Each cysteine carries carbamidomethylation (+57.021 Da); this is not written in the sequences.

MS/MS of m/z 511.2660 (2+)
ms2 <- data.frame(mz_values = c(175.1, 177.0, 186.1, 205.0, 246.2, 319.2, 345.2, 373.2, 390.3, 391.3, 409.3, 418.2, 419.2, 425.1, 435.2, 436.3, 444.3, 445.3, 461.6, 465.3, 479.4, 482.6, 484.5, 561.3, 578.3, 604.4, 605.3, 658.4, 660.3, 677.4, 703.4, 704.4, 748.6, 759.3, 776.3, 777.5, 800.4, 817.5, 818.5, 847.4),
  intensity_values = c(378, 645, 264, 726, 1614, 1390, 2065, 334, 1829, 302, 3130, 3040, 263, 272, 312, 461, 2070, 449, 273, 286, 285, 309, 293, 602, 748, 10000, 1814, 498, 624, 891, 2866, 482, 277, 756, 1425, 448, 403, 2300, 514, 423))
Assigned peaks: 175.1 = y1 +R, 246.2 = y2 +A, 345.2 = y3 +V, 444.3 = y4 +V, 604.4 = y5 +C, 703.4 = y6 +V, 817.5 = y7 +N, 409.3 = y7^2, 205.0 = b2 +GF, 319.2 = b3 +N, 418.2 = b4 +V, 578.3 = b5 +C, 677.4 = b6 +V, 776.3 = b7 +V, 847.4 = b8 +A, 800.4 = y7-NH3, 561.3 = b5-NH3, 660.3 = b6-NH3, 759.3 = b7-NH3, 177.0 = a2, 390.3 = a4, 419.2 = b4 M+1, 445.3 = y4 M+1, 605.3 = y5 M+1, 704.4 = y6 M+1, 777.5 = b7 M+1, 818.5 = y7 M+1
Candidates:
* GFNVCVVAR (firm)
Formula: C44H72N14O12S
Calculated monoisotopic mass: 1020.5175 Da
Precursor mass error: -0.0 ppm
Matched intensity: 91%
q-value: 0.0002
Source protein: Short-chain dehydrogenase (TCDM_14510, V5B6S6)
Residues: 69-77
Organism: Trypanosoma cruzi
Observed mass: 1020.517 Da
Residues the ladder does not order: G1-F2

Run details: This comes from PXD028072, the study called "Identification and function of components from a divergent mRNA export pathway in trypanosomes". Sample from Trypanosoma cruzi Dm28c. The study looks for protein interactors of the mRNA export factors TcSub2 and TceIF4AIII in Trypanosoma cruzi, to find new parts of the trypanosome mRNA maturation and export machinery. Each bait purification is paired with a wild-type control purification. Conditions of this sample: strain: Dm28c; genotype: wild type. The protein sample was treated with trypsin for digestion. Data were collected on LTQ Orbitrap XL ETD. Fragment tolerance: 0.5 m/z.